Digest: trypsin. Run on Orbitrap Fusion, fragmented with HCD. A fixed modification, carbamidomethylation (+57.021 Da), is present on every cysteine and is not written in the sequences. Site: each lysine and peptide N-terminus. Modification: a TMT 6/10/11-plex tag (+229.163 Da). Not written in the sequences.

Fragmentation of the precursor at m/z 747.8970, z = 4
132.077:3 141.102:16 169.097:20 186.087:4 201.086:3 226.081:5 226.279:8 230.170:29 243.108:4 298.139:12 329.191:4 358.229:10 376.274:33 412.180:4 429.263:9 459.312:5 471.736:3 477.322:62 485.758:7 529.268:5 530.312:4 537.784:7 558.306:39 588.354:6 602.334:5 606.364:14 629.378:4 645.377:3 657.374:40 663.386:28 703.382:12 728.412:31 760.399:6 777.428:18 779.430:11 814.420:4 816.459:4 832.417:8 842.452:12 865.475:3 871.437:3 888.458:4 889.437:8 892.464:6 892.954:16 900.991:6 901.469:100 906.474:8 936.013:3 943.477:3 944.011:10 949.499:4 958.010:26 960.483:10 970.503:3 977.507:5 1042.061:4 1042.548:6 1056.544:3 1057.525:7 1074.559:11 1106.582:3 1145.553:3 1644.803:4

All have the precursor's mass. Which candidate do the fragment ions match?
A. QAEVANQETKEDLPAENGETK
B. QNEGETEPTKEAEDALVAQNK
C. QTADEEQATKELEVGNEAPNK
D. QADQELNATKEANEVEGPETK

Option A.

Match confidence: 99%
Peak annotations:
- y1 +K, 376.274
- y2 +T, 477.322
- y3 +E, 606.364
- y4 +G, 663.386
- y5 +N, 777.428
- y6 +E, 906.474
- y7 +A, 977.507
- y8 +P, 1074.559
- y8++, 537.784
- b1 +Q, 358.229
- b2 +A, 429.263
- b3 +E, 558.306
- b4 +V, 657.374
- b5 +A, 728.412
- b6 +N, 842.452
- b10++, 779.430
- b12++ +ED, 901.469
- b13++ +L, 958.010
- b15++ +PA, 1042.061
- b16++ +E, 1106.582
- y2-H2O, 459.312
- y3-H2O, 588.354
- y4-H2O, 645.377
- y5-NH3, 760.399
- y6-H2O, 888.458
- y6-NH3, 889.437
- y7-NH3, 960.483
- y8-H2O, 1056.544
- y8-NH3, 1057.525
- y8-NH3++, 529.268
- b12-H2O++, 892.464
- b12-NH3++, 892.954
- b13-NH3++, 949.499
- a3, 530.312
- a4, 629.378
- int(PA-CO), 141.102
- int(PA), 169.097
- int(AN), 186.087
- int(AE), 201.086
- int(NQ), 243.108
- int(PAE), 298.139
- int(PAEN), 412.180
- int(KED), 602.334
- int(TKED), 703.382
- whole tag, 230.170